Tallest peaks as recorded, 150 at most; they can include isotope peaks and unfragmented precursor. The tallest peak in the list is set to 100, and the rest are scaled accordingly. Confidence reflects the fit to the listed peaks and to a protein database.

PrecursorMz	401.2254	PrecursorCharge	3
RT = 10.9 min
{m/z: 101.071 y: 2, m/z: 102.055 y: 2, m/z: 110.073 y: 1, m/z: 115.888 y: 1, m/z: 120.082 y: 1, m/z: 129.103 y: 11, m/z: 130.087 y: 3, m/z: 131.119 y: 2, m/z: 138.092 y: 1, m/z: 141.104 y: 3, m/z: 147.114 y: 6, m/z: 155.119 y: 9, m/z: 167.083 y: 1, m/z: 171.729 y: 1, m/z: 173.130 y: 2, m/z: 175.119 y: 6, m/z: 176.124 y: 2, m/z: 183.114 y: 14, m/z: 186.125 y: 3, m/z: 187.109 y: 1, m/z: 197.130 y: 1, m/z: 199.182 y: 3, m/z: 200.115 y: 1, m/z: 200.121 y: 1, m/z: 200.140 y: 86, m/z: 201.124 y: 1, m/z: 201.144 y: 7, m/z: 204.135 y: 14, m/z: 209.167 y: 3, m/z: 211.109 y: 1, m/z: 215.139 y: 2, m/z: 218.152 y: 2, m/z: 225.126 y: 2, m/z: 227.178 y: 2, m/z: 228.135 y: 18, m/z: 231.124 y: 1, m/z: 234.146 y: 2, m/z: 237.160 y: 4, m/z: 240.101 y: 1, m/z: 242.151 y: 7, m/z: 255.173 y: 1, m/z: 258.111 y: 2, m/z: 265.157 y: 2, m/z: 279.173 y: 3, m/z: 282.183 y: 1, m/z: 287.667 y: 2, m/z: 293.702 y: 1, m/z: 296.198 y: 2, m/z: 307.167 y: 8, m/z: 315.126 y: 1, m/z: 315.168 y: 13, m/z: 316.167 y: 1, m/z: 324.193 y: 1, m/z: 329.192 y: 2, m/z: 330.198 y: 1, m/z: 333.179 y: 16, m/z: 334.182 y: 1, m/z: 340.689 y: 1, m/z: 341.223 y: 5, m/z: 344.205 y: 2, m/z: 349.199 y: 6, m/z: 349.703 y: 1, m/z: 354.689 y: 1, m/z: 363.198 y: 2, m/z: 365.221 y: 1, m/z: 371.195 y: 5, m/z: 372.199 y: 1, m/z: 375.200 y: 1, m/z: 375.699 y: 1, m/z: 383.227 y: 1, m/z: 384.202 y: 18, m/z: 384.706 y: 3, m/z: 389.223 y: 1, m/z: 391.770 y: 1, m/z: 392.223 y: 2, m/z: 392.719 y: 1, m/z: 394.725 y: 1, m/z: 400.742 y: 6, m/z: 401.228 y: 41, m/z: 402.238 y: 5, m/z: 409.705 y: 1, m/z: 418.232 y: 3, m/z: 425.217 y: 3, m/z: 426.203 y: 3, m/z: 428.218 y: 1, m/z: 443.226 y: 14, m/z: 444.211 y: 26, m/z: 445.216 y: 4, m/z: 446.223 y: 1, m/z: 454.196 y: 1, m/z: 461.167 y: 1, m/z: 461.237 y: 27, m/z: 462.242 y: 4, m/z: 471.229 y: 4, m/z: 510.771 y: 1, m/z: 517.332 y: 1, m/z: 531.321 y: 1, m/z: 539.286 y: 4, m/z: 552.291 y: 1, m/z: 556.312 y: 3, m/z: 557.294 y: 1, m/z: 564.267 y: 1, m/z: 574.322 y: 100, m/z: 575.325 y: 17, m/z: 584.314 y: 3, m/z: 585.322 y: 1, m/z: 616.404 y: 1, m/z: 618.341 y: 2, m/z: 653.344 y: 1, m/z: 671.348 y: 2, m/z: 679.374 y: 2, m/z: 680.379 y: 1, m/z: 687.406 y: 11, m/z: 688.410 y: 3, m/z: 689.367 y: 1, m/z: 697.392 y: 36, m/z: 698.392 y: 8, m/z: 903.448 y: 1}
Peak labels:
147.114	y1 +K
218.152	y2 +A
418.232	y4 +AE
531.321	y5 +L
618.341	y6 +S
394.725	y8(2+) +GL
471.229	b4
584.314	b5 +L
671.348	b6 +S
392.719	b7(2+) +L
129.103	y1-H2O
130.087	y1-NH3
200.140	y2-H2O
201.124	y2-NH3
454.196	b4-NH3
653.344	b6-H2O
384.202	b7-NH3(2+)
101.071	a1
102.055	immonium E
201.144	y2-H2O 13C
384.706	b7-NH3(2+) 13C
585.322	b5 13C
Candidates, best first:
  QREGLSLAEAK - fairly confident, 90%
PTMs: none | Chemical formula: C50H88N16O18 | Calculated monoisotopic mass: 1200.6463 Da | Error: +6.7 ppm | Intensity explained: 23% | Bond coverage: 7 of 10 | Source protein: 6-hydroxymethylpterin diphosphokinase MptE-like (DEACI_2056, A0A8S0WI92) | Species: Acididesulfobacillus acetoxydans | Measured neutral mass: 1200.654 Da

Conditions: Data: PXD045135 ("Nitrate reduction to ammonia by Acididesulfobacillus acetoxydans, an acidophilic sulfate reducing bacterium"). Biological source: Acididesulfobacillus acetoxydans. Sample details: strain: DSM 29876; material: cells; medium: anoxic basal medium with glycerol and yeast extract; time: mid-exponential phase; treatment: nitrate as electron acceptor (20 mM nitrate). For digestion, trypsin was used. Spectra were acquired by HCD fragmentation; the instrument was Orbitrap Exploris 480.